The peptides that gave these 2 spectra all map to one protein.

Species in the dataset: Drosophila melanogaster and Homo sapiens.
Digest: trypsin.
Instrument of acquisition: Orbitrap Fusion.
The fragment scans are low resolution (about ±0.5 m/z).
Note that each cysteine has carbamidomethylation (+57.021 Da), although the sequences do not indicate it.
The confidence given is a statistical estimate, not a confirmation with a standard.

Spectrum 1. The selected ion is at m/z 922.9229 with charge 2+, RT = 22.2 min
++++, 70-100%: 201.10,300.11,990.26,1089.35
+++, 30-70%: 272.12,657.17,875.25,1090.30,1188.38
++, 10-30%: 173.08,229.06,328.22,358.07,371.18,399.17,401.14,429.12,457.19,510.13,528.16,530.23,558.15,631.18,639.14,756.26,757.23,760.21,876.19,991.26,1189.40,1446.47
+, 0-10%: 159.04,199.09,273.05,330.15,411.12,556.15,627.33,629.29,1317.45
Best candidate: AEVVEEVVDDETEEPR
Confidence: 0.99
Fragment assignments: {"y9": 1089.35, "b3": 300.11, "y8": 990.26, "b2": 201.10, "y2 or a3": 272.12, "b6": 657.17, "y9 iso1": 1090.30, "y7": 875.25, "y10": 1188.38, "b4": 399.17, "y8 iso1": 991.26, "y5": 631.18, "b7": 756.26, "y3": 401.14, "y6": 760.21, "b5": 528.16, "a4": 371.18, "y4": 530.23, "y10 iso1": 1189.40, "a2": 173.08, "y7 iso1": 876.19, "b5-H2O": 510.13, "b7 iso1": 757.23, "y12": 1446.47, "b6-H2O": 639.14, "y11": 1317.45, "a6": 629.29}

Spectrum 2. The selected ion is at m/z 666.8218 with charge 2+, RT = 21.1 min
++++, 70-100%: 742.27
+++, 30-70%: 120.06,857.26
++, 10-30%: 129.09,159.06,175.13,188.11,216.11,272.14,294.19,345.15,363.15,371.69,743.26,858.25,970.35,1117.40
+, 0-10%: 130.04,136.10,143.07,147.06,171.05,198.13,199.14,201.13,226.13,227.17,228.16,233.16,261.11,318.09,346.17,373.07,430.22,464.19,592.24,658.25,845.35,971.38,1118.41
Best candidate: NTFIDPQNMPR
Confidence: 0.99
Fragment assignments: {"y6": 742.27, "imm F": 120.06, "y7": 857.26, "y6 iso1": 743.26, "b2": 216.11, "y8": 970.35, "b3-H2O": 345.15, "y9": 1117.40, "b3": 363.15, "a2": 188.11, "y2": 272.14, "y6 2+": 371.69, "y7 iso1": 858.25, "y1": 175.13, "b2-NH3": 199.14, "b2-H2O": 198.13, "y8 iso1": 971.38, "y9 iso1": 1118.41}

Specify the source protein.
Sterile20-like kinase, isoform B (Slik, Q9W179, Drosophila melanogaster).